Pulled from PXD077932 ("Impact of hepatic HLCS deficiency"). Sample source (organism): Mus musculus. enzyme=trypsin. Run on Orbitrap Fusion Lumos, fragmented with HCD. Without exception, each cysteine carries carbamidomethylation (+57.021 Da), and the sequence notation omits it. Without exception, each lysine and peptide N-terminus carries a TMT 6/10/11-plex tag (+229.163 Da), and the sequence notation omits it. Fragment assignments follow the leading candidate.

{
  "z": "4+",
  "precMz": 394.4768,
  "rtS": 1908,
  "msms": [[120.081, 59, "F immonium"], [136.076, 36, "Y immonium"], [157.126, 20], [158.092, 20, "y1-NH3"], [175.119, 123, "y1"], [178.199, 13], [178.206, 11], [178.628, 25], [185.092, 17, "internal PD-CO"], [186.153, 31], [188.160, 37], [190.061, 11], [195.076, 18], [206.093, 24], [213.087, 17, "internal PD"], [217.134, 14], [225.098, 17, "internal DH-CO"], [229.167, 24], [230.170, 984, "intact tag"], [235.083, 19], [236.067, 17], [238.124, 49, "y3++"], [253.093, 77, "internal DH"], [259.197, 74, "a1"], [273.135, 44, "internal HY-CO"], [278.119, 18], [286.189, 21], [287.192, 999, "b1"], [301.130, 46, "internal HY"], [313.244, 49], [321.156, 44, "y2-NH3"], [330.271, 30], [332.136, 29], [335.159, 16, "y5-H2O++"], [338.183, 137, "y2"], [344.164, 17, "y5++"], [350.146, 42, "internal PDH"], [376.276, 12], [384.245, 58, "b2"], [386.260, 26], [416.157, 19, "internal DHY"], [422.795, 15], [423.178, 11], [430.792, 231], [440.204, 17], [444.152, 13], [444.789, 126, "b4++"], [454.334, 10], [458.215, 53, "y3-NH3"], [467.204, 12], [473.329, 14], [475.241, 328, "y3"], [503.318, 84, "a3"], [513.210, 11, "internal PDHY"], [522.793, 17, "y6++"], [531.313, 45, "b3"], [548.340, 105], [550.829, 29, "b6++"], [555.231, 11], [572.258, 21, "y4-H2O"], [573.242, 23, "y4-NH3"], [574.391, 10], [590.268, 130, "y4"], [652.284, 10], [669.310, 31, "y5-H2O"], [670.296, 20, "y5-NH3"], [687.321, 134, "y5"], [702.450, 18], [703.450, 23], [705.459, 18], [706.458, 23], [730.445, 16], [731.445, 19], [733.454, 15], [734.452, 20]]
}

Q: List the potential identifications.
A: GPFKPDHYR (prob. 0.99)

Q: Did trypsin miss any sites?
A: The peptide contains none.

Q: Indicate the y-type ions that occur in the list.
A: y1, y2, y3, y4, y5 and y6.

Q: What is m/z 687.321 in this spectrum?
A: The peak at m/z 687.321 is the ion y5, which here means the last 5 residues (PDHYR), charge 1+.